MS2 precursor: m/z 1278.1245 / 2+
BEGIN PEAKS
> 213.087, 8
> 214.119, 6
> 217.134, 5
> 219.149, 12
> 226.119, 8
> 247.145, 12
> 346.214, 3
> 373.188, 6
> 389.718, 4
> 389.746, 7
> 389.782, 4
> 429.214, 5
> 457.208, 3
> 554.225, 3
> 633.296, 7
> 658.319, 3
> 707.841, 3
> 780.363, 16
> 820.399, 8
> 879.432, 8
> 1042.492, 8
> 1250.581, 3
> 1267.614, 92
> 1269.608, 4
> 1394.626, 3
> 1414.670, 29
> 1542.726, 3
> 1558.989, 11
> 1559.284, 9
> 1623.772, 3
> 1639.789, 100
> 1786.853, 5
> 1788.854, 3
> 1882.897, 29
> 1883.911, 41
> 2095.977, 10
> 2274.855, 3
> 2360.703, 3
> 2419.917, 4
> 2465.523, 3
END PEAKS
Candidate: FVVNPDPFPQFPQYVFTNNER
Confidence: confident, 99%
Mods: none
Precursor error: +2.5 ppm
Bond coverage: 13 of 20
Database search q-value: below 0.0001
Measured neutral mass: 2554.234 Da
Order taken from the database: F1-V2, P5-D6, P12-Q13, T17-R21
Peak identities: internal-PD (213.087), internal-VN (214.119), a2+ (219.149), internal-PQ (226.119), b2+ (247.145), b3+ (346.214), internal-FPQ (373.188), internal-PDPF (457.208), y5+ (633.296), y11++ (707.841), y6+ (780.363), y13++ (820.399), y7+ (879.432), y8+ (1042.492), y10-NH3+ (1250.581), y10+ (1267.614), prec-NH3++ (1269.608), y11+ (1414.670), y12+ (1542.726), y13+ (1639.789), y14+ (1786.853), y15+ (1883.911), y17+ (2095.977)

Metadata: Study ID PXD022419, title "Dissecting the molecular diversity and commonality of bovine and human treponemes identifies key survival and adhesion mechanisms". Experimental condition: organism: Treponema phagedenis; material: cell pellet. Protease used: trypsin. Measured on Q Exactive.